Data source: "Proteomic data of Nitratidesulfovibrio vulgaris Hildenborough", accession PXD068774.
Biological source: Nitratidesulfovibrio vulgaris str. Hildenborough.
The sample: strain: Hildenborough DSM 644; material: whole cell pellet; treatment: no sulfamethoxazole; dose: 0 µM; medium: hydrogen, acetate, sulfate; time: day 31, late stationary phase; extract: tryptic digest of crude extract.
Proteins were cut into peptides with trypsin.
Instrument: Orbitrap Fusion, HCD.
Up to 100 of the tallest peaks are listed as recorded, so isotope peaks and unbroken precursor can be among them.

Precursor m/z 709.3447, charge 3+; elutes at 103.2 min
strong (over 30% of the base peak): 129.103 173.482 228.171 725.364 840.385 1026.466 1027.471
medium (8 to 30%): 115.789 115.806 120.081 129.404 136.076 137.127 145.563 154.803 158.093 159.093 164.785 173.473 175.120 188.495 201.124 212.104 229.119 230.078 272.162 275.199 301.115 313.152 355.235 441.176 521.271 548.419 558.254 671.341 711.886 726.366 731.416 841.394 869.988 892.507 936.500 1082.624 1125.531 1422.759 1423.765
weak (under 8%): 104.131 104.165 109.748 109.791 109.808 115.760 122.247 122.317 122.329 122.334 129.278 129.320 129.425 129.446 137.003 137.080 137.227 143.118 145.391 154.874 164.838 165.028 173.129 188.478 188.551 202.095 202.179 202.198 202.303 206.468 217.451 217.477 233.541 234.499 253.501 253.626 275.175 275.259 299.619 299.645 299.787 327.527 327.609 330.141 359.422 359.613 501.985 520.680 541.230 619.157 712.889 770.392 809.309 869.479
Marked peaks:
* 175.120 = y1
* 521.271 = y5
* 725.364 = y7
* 840.385 = y8
* 1026.466 = y9
* 1125.531 = y10
* 230.078 = b2
* 301.115 = b3
* 558.254 = b6
* 671.341 = b7
* 158.093 = y1-NH3
* 441.176 = b5-H2O
* 120.081 = immonium F
* 159.093 = immonium W
* 726.366 = y7 13C
* 841.394 = y8 13C
* 1027.471 = y9 13C
Proposed peptides:
* [Carbamidomethyl]-GDASAVLTQTVWDGFATSSR - 65%
* GD[Carbamidomethyl]ASAVLTQTVWDGFATSSR - 5%
Localization is not certain.